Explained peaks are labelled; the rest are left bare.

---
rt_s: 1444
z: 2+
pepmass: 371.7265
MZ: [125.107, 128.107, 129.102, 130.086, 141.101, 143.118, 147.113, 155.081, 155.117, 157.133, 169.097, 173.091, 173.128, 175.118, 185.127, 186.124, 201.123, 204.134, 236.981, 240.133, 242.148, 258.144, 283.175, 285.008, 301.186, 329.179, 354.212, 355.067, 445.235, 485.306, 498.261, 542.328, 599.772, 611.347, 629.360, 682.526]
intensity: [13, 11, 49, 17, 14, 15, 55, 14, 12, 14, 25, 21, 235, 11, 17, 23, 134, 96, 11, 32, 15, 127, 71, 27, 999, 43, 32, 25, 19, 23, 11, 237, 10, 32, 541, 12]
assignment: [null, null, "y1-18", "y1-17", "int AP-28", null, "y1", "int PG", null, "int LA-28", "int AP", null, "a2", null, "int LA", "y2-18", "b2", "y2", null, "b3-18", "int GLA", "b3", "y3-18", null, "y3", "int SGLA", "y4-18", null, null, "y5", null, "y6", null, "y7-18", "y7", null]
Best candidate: ISGLAPGK 0.99
Modified residues: none
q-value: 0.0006

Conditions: Organism: Marchantia polymorpha. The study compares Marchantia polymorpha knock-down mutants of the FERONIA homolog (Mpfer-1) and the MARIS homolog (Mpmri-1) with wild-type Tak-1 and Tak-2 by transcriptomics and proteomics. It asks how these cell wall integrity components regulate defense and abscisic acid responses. Experimental condition: run type: fraction series; material: thallus with rhizoids; pooled conditions: Tak-1, Tak-2, Mpfer-1, Mpmri-1; extract: strong cation exchange fractionation; fraction: SCX fraction 5. For digestion, trypsin was used. Data were collected with HCD fragmentation on Q Exactive Plus.